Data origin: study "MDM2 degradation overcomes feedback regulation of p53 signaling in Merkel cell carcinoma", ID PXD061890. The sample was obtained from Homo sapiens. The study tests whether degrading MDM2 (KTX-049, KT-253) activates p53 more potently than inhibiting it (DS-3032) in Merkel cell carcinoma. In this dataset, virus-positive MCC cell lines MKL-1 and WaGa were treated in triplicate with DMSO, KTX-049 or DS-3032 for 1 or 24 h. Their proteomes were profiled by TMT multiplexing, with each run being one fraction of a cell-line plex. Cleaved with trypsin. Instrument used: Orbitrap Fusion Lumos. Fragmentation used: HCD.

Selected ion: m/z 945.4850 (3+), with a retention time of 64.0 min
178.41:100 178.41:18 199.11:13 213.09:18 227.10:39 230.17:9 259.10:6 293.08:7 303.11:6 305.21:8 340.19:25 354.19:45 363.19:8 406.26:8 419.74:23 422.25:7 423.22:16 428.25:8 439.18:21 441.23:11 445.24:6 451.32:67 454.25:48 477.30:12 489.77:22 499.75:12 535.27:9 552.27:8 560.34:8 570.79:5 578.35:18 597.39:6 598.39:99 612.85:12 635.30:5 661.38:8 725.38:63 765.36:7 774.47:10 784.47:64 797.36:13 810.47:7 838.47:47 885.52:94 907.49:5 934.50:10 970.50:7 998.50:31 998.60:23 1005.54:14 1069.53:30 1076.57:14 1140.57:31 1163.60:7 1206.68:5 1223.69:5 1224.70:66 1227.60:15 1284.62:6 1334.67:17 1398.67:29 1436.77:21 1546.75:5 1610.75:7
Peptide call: (tmtpro)-TATM(ox)LC(cam)AASGNPDPEITWFK(tmtpro) [99%]
PTMs: a TMTpro tag on the N-terminus, oxidation on M4, carbamidomethylation on C6 and a TMTpro tag on K20; Molecular formula: C113[13C]14H198N26[15N]4O38S2; Precursor mass error: +2.0 ppm; Share of listed intensity explained: 73%; Backbone bonds with an ion: 17 of 19; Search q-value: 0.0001
Explained peaks: 199.11 is internal PE-CO | 213.09 is internal PD | 227.10 is internal PE | 259.10 is internal SGN | 303.11 is internal C(cam)AA | 305.21 is cleaved tag | 340.19 is internal PEI | 406.26 is b1+ | 439.18 is internal PDPE | 441.23 is internal PEIT | 451.32 is y1+ | 477.30 is b2+ | 552.27 is internal PDPEI | 560.34 is b3-H2O+ | 578.35 is b3+ | 598.39 is y2+ | 612.85 is y7++ | 661.38 is b4-CH4SO+ | 725.38 is b4+ | 774.47 is b5-CH4SO+ | 784.47 is y3+ | 810.47 is a5+ | 838.47 is b5+ | 885.52 is y4+ | 934.50 is b6-CH4SO+ | 970.50 is a6+ | 998.50 is b6+ | 998.60 is y5+ | 1005.54 is b7-CH4SO+ | 1069.53 is b7+ | 1076.57 is b8-CH4SO+ | 1140.57 is b8+ | 1163.60 is b9-CH4SO+ | 1206.68 is y7-H2O+ | 1224.70 is y7+ | 1227.60 is b9+ | 1284.62 is b10+ | 1334.67 is b11-CH4SO+ | 1398.67 is b11+ | 1436.77 is y9+ | 1546.75 is b13-CH4SO+ | 1610.75 is b13+